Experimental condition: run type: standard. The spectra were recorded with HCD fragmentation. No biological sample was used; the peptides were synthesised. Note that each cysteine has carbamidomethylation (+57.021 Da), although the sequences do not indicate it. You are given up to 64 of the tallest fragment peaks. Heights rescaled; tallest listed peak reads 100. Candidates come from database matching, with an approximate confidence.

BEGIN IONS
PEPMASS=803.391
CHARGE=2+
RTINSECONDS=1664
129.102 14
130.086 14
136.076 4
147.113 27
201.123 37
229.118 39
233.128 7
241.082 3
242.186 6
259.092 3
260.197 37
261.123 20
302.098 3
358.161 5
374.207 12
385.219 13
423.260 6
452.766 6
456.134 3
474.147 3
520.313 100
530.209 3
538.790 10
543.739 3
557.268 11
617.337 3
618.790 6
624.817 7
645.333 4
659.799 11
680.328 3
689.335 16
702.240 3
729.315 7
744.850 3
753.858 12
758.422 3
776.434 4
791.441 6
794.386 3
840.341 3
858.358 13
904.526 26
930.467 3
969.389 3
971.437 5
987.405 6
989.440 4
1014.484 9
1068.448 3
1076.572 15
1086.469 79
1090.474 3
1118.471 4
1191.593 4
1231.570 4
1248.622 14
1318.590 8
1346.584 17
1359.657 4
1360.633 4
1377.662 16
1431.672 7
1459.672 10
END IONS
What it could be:
1. VEEGDGDIRDPYLK	0.99
PTMs: none
Formula: C69H108N18O26
Calculated mass: 1604.7682 Da
Backbone bonds with an ion: 12 of 13
Precursor neutral mass: 1604.767 Da
Assigned peaks: 520.313 [y4], 1086.469 [b10], 229.118 [b2], 260.197 [y2], 201.123 [a2], 147.113 [y1], 904.526 [y7], 261.123 [internal-PY], 1346.584 [b12], 689.335 [y12(2+)], 1377.662 [y12], 1076.572 [y9], 1248.622 [y11], 129.102 [y1-H2O], 130.086 [y1-NH3], 385.219 [internal-DIR], 374.207 [internal-PYL], 753.858 [y13(2+)], 1459.672 [b13], 538.790 [y9(2+)], 1318.590 [a12], 1431.672 [a13], 624.817 [y11(2+)], 233.128 [internal-PY-CO], 423.260 [y3], 452.766 [y7(2+)], 791.441 [y6], 242.186 [y2-H2O], 358.161 [b3], 971.437 [b9], 1360.633 [y12-NH3], 1191.593 [y10], 136.076 [imm Y], 1359.657 [y12-H2O], 680.328 [y12-H2O(2+)], 530.209 [b5], 259.092 [internal-EE], 744.850 [y13-H2O(2+)], 241.082 [internal-EE-H2O], 794.386 [precursor-H2O(2+)], 302.098 [internal-EGD], 543.739 [b10(2+)]